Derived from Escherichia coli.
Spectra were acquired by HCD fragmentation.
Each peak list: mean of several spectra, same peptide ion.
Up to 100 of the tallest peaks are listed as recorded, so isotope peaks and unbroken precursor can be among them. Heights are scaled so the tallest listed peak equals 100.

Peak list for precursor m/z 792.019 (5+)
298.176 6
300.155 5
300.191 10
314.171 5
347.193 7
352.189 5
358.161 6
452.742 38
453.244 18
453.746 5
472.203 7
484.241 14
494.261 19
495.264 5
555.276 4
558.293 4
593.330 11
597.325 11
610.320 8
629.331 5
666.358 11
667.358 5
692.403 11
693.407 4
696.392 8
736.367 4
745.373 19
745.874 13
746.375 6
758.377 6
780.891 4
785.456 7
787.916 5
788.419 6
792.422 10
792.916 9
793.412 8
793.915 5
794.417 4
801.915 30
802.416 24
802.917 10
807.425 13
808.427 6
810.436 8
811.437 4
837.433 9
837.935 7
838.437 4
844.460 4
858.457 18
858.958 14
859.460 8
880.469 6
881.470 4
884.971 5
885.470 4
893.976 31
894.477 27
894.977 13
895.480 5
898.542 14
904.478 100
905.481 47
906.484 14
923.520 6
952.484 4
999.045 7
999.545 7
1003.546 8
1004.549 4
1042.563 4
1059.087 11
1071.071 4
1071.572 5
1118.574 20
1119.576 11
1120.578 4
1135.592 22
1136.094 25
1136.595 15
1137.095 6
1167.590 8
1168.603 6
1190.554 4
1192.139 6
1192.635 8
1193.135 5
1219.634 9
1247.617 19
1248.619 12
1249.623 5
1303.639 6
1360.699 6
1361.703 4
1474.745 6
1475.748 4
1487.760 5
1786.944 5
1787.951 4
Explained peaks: 298.176 internal PLS, 300.155 internal GEI, 300.191 b3, 314.171 internal DVV, 347.193 y3, 358.161 internal IED, 452.742 y8²⁺, 453.244 y8²⁺+i, 453.746 y8²⁺+2i, 472.203 internal NIED, 484.241 b5-H2O, 494.261 y4, 495.264 y4+i, 558.293 internal PDVVF, 593.330 y5, 597.325 internal PLSGEI, 629.331 internal PDVVFA, 692.403 y6, 693.407 y6+i, 736.367 b14-H2O²⁺, 745.373 b7, 746.375 b7+i, 788.419 parent-H2O⁵⁺, 801.915 b15²⁺, 802.416 b15²⁺+i, 802.917 b15²⁺+2i, 807.425 y7, 808.427 y7+i, 858.457 b16²⁺, 858.958 b16²⁺+i, 859.460 b16²⁺+2i, 884.971 b17-H2O²⁺, 885.470 b17-H2O²⁺+i, 893.976 b17²⁺, 894.477 b17²⁺+i, 894.977 b17²⁺+2i, 895.480 b17²⁺+3i, 904.478 y8, 905.481 y8+i, 906.484 y8+2i, 999.045 b19²⁺, 999.545 b19²⁺+i, 1003.546 y9, 1004.549 y9+i, 1042.563 b20²⁺, 1071.071 b21²⁺, 1071.572 b21²⁺+i, 1118.574 y10, 1119.576 y10+i, 1120.578 y10+2i, 1135.592 b22²⁺, 1136.094 b22²⁺+i, 1136.595 b22²⁺+2i, 1137.095 b22²⁺+3i, 1192.139 b23²⁺, 1192.635 b23²⁺+i, 1193.135 b23²⁺+2i, 1219.634 y34³⁺, 1247.617 b12, 1248.619 b12+i, 1249.623 b12+2i, 1360.699 b13, 1361.703 b13+i, 1474.745 y13, 1475.748 y13+i, 1786.944 b17, 1787.951 b17+i
Best candidate: SLVSDDKKDTGTIEIIAPLSGEIVNIEDVPDVVFAEK
Chance of being right: 0.99
Chemical formula: C175H287N41O62
Matched intensity: 79%
Stretches of unproven order: S1-V3, S4-K7, K8-T12, E14-I15, P18-L19, N25-E27, A35-K37